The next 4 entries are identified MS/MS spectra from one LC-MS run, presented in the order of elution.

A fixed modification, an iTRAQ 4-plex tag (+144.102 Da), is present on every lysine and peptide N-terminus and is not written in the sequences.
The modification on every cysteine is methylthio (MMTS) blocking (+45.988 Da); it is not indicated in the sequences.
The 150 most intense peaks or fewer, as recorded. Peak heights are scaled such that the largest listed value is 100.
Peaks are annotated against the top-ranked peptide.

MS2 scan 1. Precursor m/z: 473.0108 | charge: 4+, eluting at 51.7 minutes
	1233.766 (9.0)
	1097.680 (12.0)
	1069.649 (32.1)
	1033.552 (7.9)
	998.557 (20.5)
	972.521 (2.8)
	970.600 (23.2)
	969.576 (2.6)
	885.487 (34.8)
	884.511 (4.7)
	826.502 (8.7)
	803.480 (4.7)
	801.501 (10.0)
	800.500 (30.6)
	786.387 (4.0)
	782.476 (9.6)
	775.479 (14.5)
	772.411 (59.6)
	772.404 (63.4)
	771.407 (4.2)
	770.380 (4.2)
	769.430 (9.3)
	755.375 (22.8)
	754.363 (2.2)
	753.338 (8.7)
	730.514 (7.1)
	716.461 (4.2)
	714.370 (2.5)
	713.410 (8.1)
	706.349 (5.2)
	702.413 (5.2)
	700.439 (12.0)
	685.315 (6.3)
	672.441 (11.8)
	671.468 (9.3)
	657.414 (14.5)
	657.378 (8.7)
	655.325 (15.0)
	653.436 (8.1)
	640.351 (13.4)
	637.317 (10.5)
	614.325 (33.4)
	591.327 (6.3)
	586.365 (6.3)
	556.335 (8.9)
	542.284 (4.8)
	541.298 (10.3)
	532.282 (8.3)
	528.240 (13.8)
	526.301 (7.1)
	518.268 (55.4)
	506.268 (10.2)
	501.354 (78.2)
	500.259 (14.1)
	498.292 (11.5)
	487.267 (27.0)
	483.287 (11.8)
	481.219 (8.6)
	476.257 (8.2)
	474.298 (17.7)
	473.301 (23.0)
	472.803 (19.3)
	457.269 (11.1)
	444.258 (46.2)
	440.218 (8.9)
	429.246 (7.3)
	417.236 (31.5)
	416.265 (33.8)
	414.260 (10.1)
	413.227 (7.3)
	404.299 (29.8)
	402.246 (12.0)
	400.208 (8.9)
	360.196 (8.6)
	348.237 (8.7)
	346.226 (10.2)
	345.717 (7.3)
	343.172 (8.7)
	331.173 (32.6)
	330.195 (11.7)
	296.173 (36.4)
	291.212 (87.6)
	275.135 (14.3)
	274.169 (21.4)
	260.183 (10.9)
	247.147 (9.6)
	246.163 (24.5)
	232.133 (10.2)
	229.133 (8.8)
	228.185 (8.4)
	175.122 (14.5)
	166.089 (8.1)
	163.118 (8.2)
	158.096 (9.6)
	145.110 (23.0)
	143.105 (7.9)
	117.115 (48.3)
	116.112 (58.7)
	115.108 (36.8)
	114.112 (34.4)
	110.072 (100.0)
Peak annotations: imm(H) 110.072, tag reporter 114.112, tag reporter 115.108, tag reporter 116.112, tag reporter 117.115, whole tag 145.110, y1+ 175.122, y3-NH3+ 343.172, y3+ 360.196, b2-NH3+ 413.227, y13+++ 487.267, y5-H2O+ 500.259, y5+ 518.268, b3-NH3+ 526.301, y6-H2O+ 637.317, b4-NH3+ 640.351, y6+ 655.325, b4+ 657.378, b5-NH3+ 755.375, b5+ 772.404, b6+ 885.487, b7+ 998.557
Ranked matches:
1. ERLNDILVHHTGQGR	0.99
PTMs: only the fixed ones
From protein: ATP-dependent Clp protease proteolytic subunit (clpP, A0A2W1KJH3)
Measured neutral mass: 1888.014 Da
Order not fixed by the main ion series: E1-R2, L3-N4, V8-H9, T11-G12, Q13-G14

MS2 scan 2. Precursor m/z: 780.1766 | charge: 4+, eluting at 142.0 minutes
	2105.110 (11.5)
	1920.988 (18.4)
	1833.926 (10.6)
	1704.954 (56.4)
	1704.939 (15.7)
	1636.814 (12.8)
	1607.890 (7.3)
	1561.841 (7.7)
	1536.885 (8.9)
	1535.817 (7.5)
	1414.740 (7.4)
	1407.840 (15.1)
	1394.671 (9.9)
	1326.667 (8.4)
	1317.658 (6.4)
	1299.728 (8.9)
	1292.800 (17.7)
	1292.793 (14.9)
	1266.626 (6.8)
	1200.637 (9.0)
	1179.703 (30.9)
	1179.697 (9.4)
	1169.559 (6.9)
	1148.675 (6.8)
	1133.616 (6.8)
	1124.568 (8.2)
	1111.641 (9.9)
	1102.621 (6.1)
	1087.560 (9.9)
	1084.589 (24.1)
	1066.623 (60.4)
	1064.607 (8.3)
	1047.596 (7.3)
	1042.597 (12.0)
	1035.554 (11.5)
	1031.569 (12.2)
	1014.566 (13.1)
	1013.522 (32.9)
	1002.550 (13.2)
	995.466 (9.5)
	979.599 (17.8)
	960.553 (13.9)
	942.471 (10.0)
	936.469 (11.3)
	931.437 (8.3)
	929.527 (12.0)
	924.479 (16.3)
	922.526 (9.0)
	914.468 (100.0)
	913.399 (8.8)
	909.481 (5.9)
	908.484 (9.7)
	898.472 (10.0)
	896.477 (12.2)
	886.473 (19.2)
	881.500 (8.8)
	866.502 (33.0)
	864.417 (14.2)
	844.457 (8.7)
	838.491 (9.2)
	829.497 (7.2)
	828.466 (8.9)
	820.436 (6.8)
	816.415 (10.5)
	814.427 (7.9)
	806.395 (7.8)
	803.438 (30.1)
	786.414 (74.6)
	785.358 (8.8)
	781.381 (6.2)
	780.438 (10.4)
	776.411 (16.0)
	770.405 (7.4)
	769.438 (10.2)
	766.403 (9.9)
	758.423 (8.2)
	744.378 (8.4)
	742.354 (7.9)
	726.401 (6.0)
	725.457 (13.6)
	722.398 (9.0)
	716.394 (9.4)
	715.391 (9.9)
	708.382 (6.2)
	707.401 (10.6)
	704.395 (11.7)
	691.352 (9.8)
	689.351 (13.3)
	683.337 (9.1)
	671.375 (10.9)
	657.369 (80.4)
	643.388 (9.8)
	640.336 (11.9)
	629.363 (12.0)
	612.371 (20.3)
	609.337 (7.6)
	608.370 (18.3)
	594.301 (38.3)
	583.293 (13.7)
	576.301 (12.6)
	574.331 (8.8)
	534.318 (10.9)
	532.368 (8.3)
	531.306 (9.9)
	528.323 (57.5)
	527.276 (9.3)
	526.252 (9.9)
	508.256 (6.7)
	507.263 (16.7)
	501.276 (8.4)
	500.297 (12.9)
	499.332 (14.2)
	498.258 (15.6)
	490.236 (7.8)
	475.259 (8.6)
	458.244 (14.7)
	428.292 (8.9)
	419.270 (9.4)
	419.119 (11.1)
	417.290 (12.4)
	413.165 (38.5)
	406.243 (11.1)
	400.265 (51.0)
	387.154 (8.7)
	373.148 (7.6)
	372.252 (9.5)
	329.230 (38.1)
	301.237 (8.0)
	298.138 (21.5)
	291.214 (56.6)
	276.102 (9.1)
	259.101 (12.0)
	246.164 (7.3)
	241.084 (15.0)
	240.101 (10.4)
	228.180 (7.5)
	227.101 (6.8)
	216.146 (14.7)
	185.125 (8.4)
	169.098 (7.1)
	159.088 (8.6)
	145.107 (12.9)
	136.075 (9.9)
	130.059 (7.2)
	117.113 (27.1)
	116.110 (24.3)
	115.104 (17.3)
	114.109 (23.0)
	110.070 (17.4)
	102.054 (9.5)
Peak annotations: imm(E) 102.054, tag reporter 114.109, tag reporter 115.104, tag reporter 116.110, tag reporter 117.113, int(PA) 169.098, b1+ 216.146, int(EP) 227.101, y1+ 291.214, int(EPA) 298.138, a2+ 301.237, b2+ 329.230, b3+ 400.265, y2+ 406.243, int(PAED) 413.165, int(PAEDL) 526.252, b4+ 528.323, y4-H2O+ 576.301, y4+ 594.301, b5-NH3+ 640.336, b5+ 657.369, y10++ 704.395, b6+ 786.414, y13-NH3++ 844.457, y5+ 866.502, a7+ 886.473, y14-H2O++ 908.484, b7+ 914.468, y6+ 979.599, b8+ 1013.522, y7+ 1066.623, b9+ 1084.589, y18++ 1102.621, y8+ 1179.703, y9+ 1292.793, y10+ 1407.840, y11+ 1536.885, y12+ 1607.890, y13+ 1704.939, y15+ 1920.988, y17+ 2105.110
Ranked matches:
1. AIAQEEQVALSEPAEDLLSLKGMDK	0.99
PTMs: only the fixed ones
From protein: Transcription termination/antitermination protein NusA (nusA, A0A2W1K6K7)
Measured neutral mass: 3116.677 Da
Order not fixed by the main ion series: S11-E12, G22-M23

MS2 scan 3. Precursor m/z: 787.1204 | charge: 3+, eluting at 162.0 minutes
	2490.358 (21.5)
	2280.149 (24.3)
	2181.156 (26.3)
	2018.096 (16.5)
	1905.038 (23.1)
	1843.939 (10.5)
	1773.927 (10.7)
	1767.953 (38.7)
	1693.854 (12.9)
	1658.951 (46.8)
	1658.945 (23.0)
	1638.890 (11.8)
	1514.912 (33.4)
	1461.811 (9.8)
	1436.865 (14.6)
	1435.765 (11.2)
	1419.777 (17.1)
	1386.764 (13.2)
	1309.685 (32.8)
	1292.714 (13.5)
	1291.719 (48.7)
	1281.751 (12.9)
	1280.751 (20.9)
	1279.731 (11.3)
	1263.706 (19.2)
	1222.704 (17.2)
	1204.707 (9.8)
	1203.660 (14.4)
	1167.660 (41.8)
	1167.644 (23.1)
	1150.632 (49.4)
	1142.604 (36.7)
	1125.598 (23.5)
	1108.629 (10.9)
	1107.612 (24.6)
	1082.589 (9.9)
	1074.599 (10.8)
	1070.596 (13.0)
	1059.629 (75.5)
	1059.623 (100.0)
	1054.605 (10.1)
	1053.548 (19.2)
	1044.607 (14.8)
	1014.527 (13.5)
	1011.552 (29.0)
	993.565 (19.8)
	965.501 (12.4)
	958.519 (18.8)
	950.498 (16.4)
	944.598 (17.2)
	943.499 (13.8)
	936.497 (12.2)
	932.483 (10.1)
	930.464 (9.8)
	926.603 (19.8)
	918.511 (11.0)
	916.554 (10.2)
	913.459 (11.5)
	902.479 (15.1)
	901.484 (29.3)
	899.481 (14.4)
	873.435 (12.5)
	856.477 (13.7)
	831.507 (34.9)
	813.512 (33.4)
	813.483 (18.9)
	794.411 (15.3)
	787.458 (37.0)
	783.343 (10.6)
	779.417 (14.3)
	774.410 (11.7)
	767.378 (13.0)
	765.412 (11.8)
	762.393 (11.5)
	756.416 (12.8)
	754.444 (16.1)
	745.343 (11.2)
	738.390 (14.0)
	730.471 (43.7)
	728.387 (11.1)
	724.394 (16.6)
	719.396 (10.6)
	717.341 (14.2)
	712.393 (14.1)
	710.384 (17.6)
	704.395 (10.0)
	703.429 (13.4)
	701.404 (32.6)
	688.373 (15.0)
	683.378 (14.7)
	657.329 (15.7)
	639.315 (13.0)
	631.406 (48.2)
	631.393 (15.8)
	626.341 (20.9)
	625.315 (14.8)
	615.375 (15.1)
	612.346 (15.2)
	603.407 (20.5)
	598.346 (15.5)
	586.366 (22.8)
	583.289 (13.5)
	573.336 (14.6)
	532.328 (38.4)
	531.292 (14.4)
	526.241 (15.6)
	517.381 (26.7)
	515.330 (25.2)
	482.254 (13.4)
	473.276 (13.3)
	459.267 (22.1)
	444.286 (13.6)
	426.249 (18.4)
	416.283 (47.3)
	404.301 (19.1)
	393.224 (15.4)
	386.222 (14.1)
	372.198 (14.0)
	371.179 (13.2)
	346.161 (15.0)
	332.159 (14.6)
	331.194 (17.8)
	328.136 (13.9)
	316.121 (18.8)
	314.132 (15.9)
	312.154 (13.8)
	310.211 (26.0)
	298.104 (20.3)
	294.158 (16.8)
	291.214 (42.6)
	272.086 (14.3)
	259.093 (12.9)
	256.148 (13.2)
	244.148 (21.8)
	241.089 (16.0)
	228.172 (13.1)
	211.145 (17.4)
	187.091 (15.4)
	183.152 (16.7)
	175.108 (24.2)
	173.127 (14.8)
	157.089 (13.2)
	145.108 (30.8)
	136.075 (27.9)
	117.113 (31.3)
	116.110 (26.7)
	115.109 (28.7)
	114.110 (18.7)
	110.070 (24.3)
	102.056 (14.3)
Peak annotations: imm(E) 102.056, tag reporter 114.110, tag reporter 115.109, tag reporter 116.110, tag reporter 117.113, whole tag 145.108, y1+ 291.214, y2+ 404.301, b3+ 444.286, b4+ 515.330, y3+ 517.381, b5+ 586.366, y4-NH3+ 615.375, b6-H2O+ 683.378, y16++ 958.519, y13+ 1658.951
Ranked matches:
1. VSLAADPVEEIRVGFDILK	0.90
PTMs: only the fixed ones
From protein: 4-hydroxy-3-methylbut-2-en-1-yl diphosphate synthase (flavodoxin) (ispG, B5EJF3)
Measured neutral mass: 2358.339 Da
Order not fixed by the main ion series: V1-L3, P7-D16

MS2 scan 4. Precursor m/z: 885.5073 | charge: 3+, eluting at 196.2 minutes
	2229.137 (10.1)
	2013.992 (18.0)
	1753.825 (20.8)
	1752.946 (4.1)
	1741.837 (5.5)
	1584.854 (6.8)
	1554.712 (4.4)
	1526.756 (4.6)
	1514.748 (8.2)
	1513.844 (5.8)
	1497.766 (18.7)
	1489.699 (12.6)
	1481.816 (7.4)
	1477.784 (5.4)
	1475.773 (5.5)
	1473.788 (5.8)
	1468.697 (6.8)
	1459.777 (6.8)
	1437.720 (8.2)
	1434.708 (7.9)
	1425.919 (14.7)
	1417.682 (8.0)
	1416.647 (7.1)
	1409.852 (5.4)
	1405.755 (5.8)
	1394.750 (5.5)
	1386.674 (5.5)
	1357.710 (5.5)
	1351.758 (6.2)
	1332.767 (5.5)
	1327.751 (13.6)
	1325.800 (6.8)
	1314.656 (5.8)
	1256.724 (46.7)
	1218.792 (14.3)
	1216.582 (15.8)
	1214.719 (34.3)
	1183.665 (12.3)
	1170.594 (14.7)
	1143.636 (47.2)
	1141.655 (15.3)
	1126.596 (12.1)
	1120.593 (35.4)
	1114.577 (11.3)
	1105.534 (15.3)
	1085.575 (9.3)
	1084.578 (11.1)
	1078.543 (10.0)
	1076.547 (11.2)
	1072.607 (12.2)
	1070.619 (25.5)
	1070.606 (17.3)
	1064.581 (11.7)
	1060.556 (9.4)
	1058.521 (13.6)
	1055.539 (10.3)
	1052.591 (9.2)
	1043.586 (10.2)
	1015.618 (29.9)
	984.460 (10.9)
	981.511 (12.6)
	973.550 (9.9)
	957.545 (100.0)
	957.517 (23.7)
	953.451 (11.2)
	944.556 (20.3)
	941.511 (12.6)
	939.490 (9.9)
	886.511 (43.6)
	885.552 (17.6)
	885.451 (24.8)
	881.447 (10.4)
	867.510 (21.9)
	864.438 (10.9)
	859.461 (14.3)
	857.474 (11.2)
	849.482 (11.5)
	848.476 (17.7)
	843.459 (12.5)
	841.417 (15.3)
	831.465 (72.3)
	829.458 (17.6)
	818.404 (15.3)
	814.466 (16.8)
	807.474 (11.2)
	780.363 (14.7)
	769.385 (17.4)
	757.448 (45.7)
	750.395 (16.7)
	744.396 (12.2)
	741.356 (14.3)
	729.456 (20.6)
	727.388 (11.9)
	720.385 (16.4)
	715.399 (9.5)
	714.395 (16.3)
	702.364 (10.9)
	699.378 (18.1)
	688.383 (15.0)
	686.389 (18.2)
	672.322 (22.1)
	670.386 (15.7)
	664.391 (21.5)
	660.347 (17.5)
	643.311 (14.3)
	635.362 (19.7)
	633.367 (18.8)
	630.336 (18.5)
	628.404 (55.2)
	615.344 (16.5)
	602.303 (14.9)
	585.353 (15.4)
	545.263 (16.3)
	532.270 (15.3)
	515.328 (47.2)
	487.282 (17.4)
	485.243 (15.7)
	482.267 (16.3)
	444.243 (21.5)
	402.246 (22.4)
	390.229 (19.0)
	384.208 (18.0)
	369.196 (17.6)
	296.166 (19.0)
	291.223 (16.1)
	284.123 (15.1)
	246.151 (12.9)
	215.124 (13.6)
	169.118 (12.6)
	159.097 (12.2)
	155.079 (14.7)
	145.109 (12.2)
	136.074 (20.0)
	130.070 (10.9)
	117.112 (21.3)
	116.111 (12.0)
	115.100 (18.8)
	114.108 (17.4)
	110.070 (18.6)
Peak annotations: tag reporter 114.108, tag reporter 116.111, tag reporter 117.112, whole tag 145.109, int(PGE) 284.123, b3+ 402.246, b4+ 515.328, b5+ 628.404, a6+ 729.456, b6+ 757.448, y7+ 831.465, y8+ 944.556, b8+ 957.545, b9-H2O+ 1052.591, y21++ 1070.606, b9+ 1070.619, b10+ 1141.655, y11+ 1143.636, precursor++ 1327.751, b12-H2O+ 1351.758, y15+ 1513.844, y16+ 1584.854
Ranked matches:
1. GLSLLEEAIADLAAGAAIPGEIIFR	0.90
PTMs: only the fixed ones
From protein: Alanine--tRNA ligase (alaS, A0A2W1KHL8)
Measured neutral mass: 2653.500 Da
Order not fixed by the main ion series: G1-S3, E7-A8, D11-A14, G15-A17, P19-R25

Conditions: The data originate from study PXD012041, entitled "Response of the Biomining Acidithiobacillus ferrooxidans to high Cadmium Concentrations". organism=Acidithiobacillus ferrooxidans ATCC 53993. Recorded for this sample: strain: ATCC 53993; material: cells; itraq mix: control (114), adapted to 100 mM CdSO4 (115), 60 min shock in 75 mM CdSO4 (116). Protein digestion was performed with trypsin. Instrument used: TripleTOF 5600.